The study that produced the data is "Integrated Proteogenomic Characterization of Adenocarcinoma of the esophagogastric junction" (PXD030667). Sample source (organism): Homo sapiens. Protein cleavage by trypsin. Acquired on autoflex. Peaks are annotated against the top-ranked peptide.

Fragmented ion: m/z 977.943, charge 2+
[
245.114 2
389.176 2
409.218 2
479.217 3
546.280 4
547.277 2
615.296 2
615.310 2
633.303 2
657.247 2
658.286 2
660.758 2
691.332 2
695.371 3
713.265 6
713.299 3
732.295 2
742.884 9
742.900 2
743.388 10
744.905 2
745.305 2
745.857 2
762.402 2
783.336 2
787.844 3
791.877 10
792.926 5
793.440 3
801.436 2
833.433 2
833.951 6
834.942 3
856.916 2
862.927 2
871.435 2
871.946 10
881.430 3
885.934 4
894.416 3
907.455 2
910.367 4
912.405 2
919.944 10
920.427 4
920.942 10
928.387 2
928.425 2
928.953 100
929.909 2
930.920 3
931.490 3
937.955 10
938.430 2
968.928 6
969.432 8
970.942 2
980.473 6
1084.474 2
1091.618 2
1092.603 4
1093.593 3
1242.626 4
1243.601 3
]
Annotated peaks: y3 +SFR (409.22); y4 +H (546.28); y5 +S(+79.97) (713.27); y13^2 (791.88); y15^2 +QE (920.43); b7 (745.31); b11 (1242.63); y5-98 (615.30); y13-98^2 (742.88); y15-98^2 (871.44); precursor-98^2 (928.95); precursor-18^2 (968.93); precursor-17^2 (969.43); y13-98^2 iso1 (743.39)
Candidate peptides: {"DQEPGAFIIRDS(+79.97)HSFR": "high"}
Mods: phosphorylation on S12 | Formula: C82H124N25O29P | Share of listed intensity explained: 51% | Cleavages seen: 6 of 15 | Organism: Homo sapiens | Measured neutral mass: 1953.871 Da | Order taken from the database: Q2-E3, P4-F7, I8-D11, S14-R16